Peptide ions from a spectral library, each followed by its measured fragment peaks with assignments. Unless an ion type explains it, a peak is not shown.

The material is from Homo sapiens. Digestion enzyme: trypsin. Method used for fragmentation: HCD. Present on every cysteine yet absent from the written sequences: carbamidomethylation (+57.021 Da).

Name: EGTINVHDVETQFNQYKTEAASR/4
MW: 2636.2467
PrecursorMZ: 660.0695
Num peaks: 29
102.0546 14 a(1)
120.0807 7 Imm-F
230.1152 7 int(TQ)
351.1755 8 int(NVH)
383.1920 13 b(4)-18
404.2256 9 y(4)
463.2417 7 y(8)^2
584.2889 44 y(10)^2
589.2713 7 b(11)-18^2
634.3213 11 y(6)
657.8238 73 y(11)^2
675.3202 22 y(17)^3
708.3378 23 y(18)^3
713.3405 18 y(12)-17^2
721.8545 38 y(12)^2
746.3560 100 y(19)^3
762.4102 9 y(7)
772.3760 61 y(13)^2
784.0494 20 y(20)^3
784.3856 40 y(20)^3 iso1
817.7339 20 y(21)^3
836.7459 7 y(22)^3
836.9010 23 y(14)^2
837.0779 17 y(22)^3 iso1
837.4043 31 y(14)^2 iso1
886.4337 7 y(15)^2
943.9419 15 y(16)^2
947.4560 24 b(9)-18
1076.5028 22 b(10)-18
Confidence: 0.99

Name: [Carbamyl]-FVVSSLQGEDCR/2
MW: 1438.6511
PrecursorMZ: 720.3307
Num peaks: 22
120.0807 15 Imm-F
163.0867 51 a(1)
175.1189 23 y(1)
187.1075 7 int(VS)
191.0815 91 b(1)
290.1500 100 b(2)
335.1495 77 y(2)
389.2183 33 b(3)
450.1756 10 y(3)
458.2393 7 b(4)-18
636.2405 50 y(5)
746.2862 12 y(6)-18
747.2712 17 y(6)-17
764.2996 30 y(6)
877.3820 18 y(7)
964.4141 45 y(8)
1033.4338 11 y(9)-18
1034.4229 7 y(9)-17
1051.4467 100 y(9)
1132.5034 7 y(10)-18
1150.5139 42 y(10)
1249.5835 6 y(11)
Confidence: 0.99

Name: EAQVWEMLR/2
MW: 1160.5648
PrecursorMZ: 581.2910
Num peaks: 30
159.0923 6 Imm-W
173.0928 8 a(2)
175.1196 9 y(1)
183.0772 11 b(2)-18
200.1038 8 int(AQ)
200.1400 4 int(QV-28)
201.0879 3 b(2)
228.1356 2 int(QV)
271.1779 2 y(2)-17
286.1573 2 int(VW)
288.2040 5 y(2)
311.1360 55 b(3)-18
316.1302 4 int(WE)
329.1466 16 b(3)
359.1741 4 y(5)-17^2
367.6880 3 y(5)^2
397.1884 2 int(VWE-18)
410.2050 6 b(4)-18
415.1978 2 int(VWE)
419.2449 15 y(3)
428.2155 2 b(4)
472.2466 11 y(7)-18^2
530.2783 3 y(4)-18
548.2883 35 y(4)
596.2841 3 b(5)-18
717.3428 2 y(5)-17
734.3677 100 y(5)
833.4365 43 y(6)
944.4701 4 y(7)-17
961.4949 12 y(7)
Confidence: 0.99